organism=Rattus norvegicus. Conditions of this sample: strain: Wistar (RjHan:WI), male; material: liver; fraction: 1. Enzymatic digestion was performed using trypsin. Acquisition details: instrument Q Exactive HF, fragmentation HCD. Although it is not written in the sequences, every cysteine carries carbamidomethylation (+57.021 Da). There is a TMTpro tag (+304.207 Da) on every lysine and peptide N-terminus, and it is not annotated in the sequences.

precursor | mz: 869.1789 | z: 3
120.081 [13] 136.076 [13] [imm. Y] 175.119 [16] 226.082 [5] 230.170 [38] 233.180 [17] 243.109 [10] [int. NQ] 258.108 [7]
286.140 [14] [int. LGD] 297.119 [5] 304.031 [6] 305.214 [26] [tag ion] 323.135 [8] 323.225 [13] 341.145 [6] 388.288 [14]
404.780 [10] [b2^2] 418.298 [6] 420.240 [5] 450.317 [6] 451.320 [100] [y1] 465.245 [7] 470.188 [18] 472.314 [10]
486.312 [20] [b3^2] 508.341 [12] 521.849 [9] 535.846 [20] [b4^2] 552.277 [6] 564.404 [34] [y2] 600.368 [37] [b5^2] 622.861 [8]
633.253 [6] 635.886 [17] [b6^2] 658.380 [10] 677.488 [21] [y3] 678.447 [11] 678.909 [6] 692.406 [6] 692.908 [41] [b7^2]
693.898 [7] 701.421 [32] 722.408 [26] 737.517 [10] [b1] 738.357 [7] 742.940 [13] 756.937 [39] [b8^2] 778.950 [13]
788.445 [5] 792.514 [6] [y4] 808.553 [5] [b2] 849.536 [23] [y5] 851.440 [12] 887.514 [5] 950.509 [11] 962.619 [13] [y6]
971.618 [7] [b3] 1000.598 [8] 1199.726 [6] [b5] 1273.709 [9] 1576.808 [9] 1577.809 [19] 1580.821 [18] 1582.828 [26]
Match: KAYVEANQMLGDLIK - firm, 99%
Modified residues: only the fixed ones
Formula: C99[13C]21H200N22[15N]6O32S
Precursor error: +0.7 ppm
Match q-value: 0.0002
From protein: Pyruvate carboxylase, mitochondrial (Pc, P52873)
Location: 892-906
Taxon: Rattus norvegicus
Precursor neutral mass: 2604.515 Da
Residues whose order the peaks leave open: none